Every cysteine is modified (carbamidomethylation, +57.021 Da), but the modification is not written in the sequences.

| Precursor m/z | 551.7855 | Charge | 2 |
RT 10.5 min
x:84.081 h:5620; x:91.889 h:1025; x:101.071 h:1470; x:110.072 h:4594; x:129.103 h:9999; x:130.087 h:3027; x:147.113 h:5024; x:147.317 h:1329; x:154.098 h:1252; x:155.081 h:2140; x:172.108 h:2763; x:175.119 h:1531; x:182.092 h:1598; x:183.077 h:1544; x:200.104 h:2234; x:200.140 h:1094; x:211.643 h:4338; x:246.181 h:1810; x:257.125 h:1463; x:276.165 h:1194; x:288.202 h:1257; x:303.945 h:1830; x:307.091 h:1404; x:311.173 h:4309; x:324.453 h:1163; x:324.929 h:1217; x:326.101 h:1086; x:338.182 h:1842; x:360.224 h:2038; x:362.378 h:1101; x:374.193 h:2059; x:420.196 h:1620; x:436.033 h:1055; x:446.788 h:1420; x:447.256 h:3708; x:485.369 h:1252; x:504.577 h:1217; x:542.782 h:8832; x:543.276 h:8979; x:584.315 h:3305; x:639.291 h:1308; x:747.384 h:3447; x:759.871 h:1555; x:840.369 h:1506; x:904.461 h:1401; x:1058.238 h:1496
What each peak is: y1 = 147.11; y2 = 246.18; y3 = 360.22; y4 = 447.26; y5 = 584.32; y6 = 747.38; y6++ = 374.19; b2 = 200.10; b3 = 257.13; y1-H2O = 129.10; y1-NH3 = 130.09; b2-H2O = 182.09; b2-NH3 = 183.08; b4-H2O = 338.18; b6-NH3 = 639.29; b8-NH3 = 840.37; b8-H2O++ = 420.20; a1 = 101.07; a2 = 172.11; prec-H2O++ = 542.78; prec-NH3++ = 543.28; imm. K-NH3 = 84.08; imm. H = 110.07
Putative peptide: QAGVYHSNVK
Reliability: firm, 99%
Calculated monoisotopic mass: 1101.5567 Da | Precursor error: -0.2 ppm | Bonds covered: 8 of 9 | From protein: Cytosolic 5'-nucleotidase 3A (Nt5c3a, Q9D020) | Location: 211-220 | Species: Mus musculus | Neutral mass: 1101.556 Da | Stretches of unproven order: Q1-A2

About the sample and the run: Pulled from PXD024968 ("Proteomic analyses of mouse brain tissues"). Origin (species): Mus musculus. Enzyme used for proteolysis: trypsin. Fragmentation was carried out by HCD, with Q Exactive HF as the instrument.